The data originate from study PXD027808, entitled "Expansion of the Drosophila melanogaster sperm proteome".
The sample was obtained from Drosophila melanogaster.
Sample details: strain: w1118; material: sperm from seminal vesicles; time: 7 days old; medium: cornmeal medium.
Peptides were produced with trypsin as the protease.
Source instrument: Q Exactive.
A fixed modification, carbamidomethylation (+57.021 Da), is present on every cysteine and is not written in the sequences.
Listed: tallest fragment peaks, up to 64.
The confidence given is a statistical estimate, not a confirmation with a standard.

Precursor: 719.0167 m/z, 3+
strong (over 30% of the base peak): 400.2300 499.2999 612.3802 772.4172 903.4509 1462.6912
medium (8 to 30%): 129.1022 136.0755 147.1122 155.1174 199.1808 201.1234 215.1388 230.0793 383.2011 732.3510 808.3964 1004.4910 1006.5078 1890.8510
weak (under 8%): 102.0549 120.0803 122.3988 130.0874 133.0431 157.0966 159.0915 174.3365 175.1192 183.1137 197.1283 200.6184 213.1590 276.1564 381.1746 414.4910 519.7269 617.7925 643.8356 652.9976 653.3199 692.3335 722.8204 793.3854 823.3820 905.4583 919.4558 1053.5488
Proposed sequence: KKCDLYDDLTMCIVPQR
Assignment confidence: 99%
PTMs: only the fixed ones
Chemical formula: C91H151N25O29S3
Mass error: +0.5 ppm
Bond coverage: 10 of 16
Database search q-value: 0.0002
From protein: MIP05510p (CG12973, Q9VP43)
Residues: 82-98
Organism: Drosophila melanogaster
Order taken from the database: C3-Y6, P15-Q16
Labelled peaks:
- 129.10: b2^2
- 133.04: immonium C(cam)
- 136.08: immonium Y
- 175.12: y1
- 197.13: int(VP)
- 200.62: y3^2
- 213.16: int(IV)
- 215.14: int(LT)
- 383.20: y3-NH3
- 400.23: y3
- 499.30: y4
- 519.73: b8^2
- 612.38: y5
- 617.79: b10-H2O^2
- 772.42: y6
- 808.40: b6
- 903.45: y7
- 1004.49: y8